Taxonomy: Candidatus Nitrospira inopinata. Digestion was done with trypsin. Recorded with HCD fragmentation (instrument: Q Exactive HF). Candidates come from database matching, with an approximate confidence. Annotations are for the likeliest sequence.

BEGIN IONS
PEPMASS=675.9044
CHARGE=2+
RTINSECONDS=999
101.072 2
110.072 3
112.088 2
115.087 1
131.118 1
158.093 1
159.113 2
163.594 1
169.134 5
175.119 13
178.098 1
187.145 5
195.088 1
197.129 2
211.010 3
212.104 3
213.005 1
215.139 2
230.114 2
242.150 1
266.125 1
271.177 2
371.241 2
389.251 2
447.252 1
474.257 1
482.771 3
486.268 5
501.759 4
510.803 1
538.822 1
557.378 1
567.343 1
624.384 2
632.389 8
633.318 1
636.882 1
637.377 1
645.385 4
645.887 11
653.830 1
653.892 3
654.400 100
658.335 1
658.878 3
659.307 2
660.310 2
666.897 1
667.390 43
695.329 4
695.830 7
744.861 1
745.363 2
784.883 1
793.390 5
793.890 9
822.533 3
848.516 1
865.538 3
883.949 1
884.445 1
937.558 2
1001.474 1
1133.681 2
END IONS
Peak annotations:
  175.12 y(1) +R
  557.38 y(5)
  865.54 y(7) +HK[Carbamyl]
  215.14 b(2) +TL
  371.24 b(3) +R
  486.27 b(4) +D
  447.25 b(7) 2+ +HK[Carbamyl]V
  482.77 b(8) 2+ +A
  158.09 y(1)-NH3
  271.18 y(2)-NH3
  848.52 y(7)-NH3
  197.13 b(2)-H2O
  474.26 b(8)-NH3 2+
  187.15 a(2)
  666.90 precursor-H2O 2+
  667.39 precursor-NH3 2+
  110.07 immonium H
  112.09 immonium R-NH3
Possible peptides:
  TLRDHK[Carbamyl]VAVLR (85%)
  something unlisted (15%)
Molecular formula: C58H103N21O16
Calculated mass: 1349.7892 Da
Intensity explained: 30%
Taxon: Candidatus Nitrospira
Measured neutral mass: 1349.794 Da
Stretches of unproven order: T1-L2, H5-K6, V9-L10